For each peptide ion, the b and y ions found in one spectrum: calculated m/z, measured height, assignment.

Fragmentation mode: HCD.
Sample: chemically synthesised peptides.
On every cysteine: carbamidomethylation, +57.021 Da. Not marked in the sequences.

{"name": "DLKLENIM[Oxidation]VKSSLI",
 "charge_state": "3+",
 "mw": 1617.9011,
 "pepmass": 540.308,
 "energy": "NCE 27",
 "mass": [132.102,229.118,245.186,357.213,397.228,413.737,453.770,470.297,487.255,510.792,547.345,599.340,600.836,644.352,646.413,687.869,695.902,713.383,744.411,793.449,826.467,973.502,1072.571],
 "height": [100,9,8,4,6,6,11,7,9,1,14,16,1,12,35,45,17,48,34,35,22,8,16],
 "ion": ["y1","b2","y2","b3","y7++","b7++","y8++","b4","b8++","y9++","y5","b5","b10++","b11++","y6","b12++","y12++","b6","b13++","y7","b7","b8","b9"]}

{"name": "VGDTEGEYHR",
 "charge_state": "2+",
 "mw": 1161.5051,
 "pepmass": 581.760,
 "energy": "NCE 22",
 "mass": [157.097,175.119,272.124,312.178,373.172,446.201,475.241,502.214,503.715,532.226,604.284,661.305,688.278,790.348,891.396,988.401,1006.422,1063.444],
 "height": [11,29,35,12,21,52,32,22,48,85,10,100,16,33,19,20,17,28],
 "ion": ["b2","y1","b3","y2","b4","y7++","y3","b5","y8++","y9++","y4","y5","b7","y6","y7","b9","y8","y9"]}

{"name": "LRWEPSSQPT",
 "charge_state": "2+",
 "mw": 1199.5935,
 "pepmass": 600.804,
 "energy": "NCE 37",
 "mass": [120.066,217.118,270.192,341.687,385.203,456.272,585.314,682.367,769.399,856.431,984.490],
 "height": [6,100,7,3,3,3,37,2,9,14,39],
 "ion": ["y1","y2","b2","b5++","b6++","b3","b4","b5","b6","b7","b8"]}

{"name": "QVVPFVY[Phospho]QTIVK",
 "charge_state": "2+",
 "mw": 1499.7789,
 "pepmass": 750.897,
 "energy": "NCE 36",
 "mass": [147.113,228.134,246.181,327.203,359.265,424.255,460.313,539.273,587.799,588.372,637.333,831.401,913.422,930.470,1077.538,1174.591,1273.659],
 "height": [20,100,22,33,6,1,16,8,51,6,1,30,1,30,23,78,9],
 "ion": ["y1","b2","y2","b3","y3","b4","y4","y8++","y9++","y5","y10++","y6","b7","y7","y8","y9","y10"]}

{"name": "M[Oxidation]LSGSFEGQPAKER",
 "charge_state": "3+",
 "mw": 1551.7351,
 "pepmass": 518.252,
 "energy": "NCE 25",
 "mass": [175.119,261.127,300.677,348.159,393.217,457.738,531.272,574.788,600.346,603.299,646.815,703.357,768.323,785.426,914.469],
 "height": [3,18,8,4,8,5,8,6,21,25,100,12,1,4,1],
 "ion": ["y1","b2","y5++","b3","y7++","y8++","y9++","y10++","y5","y11++","y12++","y13++","b7","y7","y8"]}

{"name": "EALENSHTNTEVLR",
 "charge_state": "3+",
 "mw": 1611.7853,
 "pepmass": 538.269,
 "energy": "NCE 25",
 "mass": [175.119,201.087,288.203,309.184,314.171,387.271,485.259,516.314,528.775,585.797,617.362,650.318,706.860,731.405,742.379,832.452],
 "height": [3,11,4,3,2,12,12,9,33,99,7,100,54,4,7,6],
 "ion": ["y1","b2","y2","y5++","b3","y3","y8++","y4","y9++","y10++","y5","y11++","y12++","y6","y13++","y7"]}

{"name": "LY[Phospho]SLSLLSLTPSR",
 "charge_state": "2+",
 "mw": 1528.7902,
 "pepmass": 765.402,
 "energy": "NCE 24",
 "mass": [175.119,262.151,357.121,359.204,444.153,460.251,557.237,573.336,644.269,660.367,708.860,757.353,773.452,870.437,886.536,957.469,973.568,1070.553,1086.652,1171.601,1173.684,1416.713],
 "height": [4,2,39,74,23,74,25,23,12,100,1,27,73,25,32,5,52,10,11,15,37,3],
 "ion": ["y1","y2","b2","y3","b3","y4","b4","y5","b5","y6","y12++","b6","y7","b7","y8","b8","y9","b9","y10","b10","y11","y12"]}

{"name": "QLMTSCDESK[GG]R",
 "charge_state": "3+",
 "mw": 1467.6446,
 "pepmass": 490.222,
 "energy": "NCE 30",
 "mass": [175.119,242.150,252.648,373.190,374.683,417.257,454.698,474.238,498.214,504.289,548.738,561.270,614.258,633.331,748.358,908.389,995.421,1096.469],
 "height": [24,15,4,8,7,22,43,5,43,96,47,4,23,67,100,34,28,12],
 "ion": ["y1","b2","y3++","b3","y5++","y2","y6++","b4","y7++","y3","y8++","b5","y9++","y4","y5","y6","y7","y8"]}

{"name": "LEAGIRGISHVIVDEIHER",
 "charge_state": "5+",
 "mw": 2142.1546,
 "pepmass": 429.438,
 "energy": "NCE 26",
 "mass": [175.119,221.114,243.134,277.656,304.162,342.177,399.691,416.223,441.220,445.233,449.225,505.767,517.791,554.305,555.301,567.325,610.671,623.831,634.350,683.347,730.915,798.374,897.442,1010.527],
 "height": [19,57,47,72,38,15,17,19,100,4,55,83,13,23,36,17,21,9,13,15,15,60,36,13],
 "ion": ["y1","y3++","b2","y4++","y2","y5++","y6++","y10+++","y3","y11+++","y7++","y8++","b10++","y4","y9++","b11++","y16+++","y10++","y17+++","y5","b14++","y6","y7","y8"]}

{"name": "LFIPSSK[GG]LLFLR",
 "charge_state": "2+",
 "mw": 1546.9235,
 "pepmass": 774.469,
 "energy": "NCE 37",
 "mass": [175.119,261.160,288.203,435.271,452.292,539.324,548.355,587.851,644.393,661.440,887.499,903.577,990.609,1000.583,1077.641,1174.694,1287.778],
 "height": [10,39,3,9,1,2,7,27,2,10,3,5,13,4,22,100,6],
 "ion": ["y1","b2","y2","y3","y6++","y8++","y4","y9++","y10++","y5","b7","y6","y7","b8","y8","y9","y10"]}

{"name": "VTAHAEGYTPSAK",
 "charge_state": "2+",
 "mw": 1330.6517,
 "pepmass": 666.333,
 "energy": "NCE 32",
 "mass": [147.113,201.123,218.150,305.182,402.235,409.219,465.719,480.257,503.282,530.757,557.762,566.275,609.299,616.799,666.321,723.367,829.384,852.410,923.447,930.432,1060.506,1114.516,1131.543,1185.553,1232.591],
 "height": [16,8,16,7,64,23,1,18,11,70,3,25,12,19,100,22,14,33,59,16,12,3,8,2,2],
 "ion": ["y1","b2","y2","y3","y4","b4","b9++","b5","y5","y10++","b11++","y11++","b6","y12++","b7","y7","b8","y8","y9","b9","y10","b11","y11","b12","y12"]}

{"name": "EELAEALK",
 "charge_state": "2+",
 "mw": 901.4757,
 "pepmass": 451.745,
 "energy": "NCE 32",
 "mass": [147.113,259.092,260.197,322.703,331.234,372.177,460.277,531.314,644.398],
 "height": [46,15,33,4,36,2,43,100,52],
 "ion": ["y1","b2","y2","y6++","y3","b3","y4","y5","y6"]}

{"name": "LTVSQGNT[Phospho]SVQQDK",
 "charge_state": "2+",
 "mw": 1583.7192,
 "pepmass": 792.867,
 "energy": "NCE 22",
 "mass": [147.113,215.139,262.140,390.198,401.239,518.257,529.298,592.751,617.325,636.267,685.801,700.362,704.357,736.325,885.371,999.414,1056.436,1067.477,1184.494,1195.535,1271.526,1323.594,1370.595,1438.621],
 "height": [17,24,36,42,22,65,25,10,18,75,80,8,32,16,10,14,100,12,9,20,58,12,16,9],
 "ion": ["y1","b2","y2","y3","b4","y4","b5","y10++","y5","y11++","y12++","b7","y6","y13++","y7","y8","y9","b10","y10","b11","y11","b12","y12","b13"]}